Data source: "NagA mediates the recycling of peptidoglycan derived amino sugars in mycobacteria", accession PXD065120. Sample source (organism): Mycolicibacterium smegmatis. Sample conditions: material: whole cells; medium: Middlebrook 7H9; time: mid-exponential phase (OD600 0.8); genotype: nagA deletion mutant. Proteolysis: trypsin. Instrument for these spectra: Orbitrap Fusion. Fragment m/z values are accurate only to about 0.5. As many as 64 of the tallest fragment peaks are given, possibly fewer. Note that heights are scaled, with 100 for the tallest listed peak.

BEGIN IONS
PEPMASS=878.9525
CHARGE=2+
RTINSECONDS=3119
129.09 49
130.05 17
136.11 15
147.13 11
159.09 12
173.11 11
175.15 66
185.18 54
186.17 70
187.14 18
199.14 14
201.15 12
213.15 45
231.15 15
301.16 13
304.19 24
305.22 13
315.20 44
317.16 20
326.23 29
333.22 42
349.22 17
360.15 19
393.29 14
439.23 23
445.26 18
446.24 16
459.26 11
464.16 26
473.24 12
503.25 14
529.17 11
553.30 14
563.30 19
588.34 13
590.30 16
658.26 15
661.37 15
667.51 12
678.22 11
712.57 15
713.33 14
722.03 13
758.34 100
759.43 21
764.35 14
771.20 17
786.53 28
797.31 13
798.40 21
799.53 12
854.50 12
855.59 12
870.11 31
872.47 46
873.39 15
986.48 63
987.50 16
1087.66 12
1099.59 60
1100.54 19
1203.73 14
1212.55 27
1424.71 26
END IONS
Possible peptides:
* GKFPDILNNPASGEAAR 0.99
Modifications: none
Theoretical neutral mass: 1755.8904 Da
Error: +0.0 ppm
Bonds covered: 13 of 16
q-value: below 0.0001
From protein: Methionine synthase (metH, A0QZX6)
Location: 975-991
Taxon: Mycolicibacterium smegmatis
Ions assigned:
y(1) 175.15
y(3) 317.16
y(4) 446.24
y(5) 503.25
y(6) 590.30
y(7) 661.37
y(8) 758.34
y(9) 872.47
y(10) 986.48
y(11) 1099.59
y(12) 1212.55
y(14) 1424.71
y(15)(2+) 786.53
b(2) 186.17
b(3) 333.22
b(6) 658.26
b(3)-H2O 315.20
prec-H2O(2+) 870.11
y(8) 13C 759.43
y(9) 13C 873.39
y(10) 13C 987.50
y(11) 13C 1100.54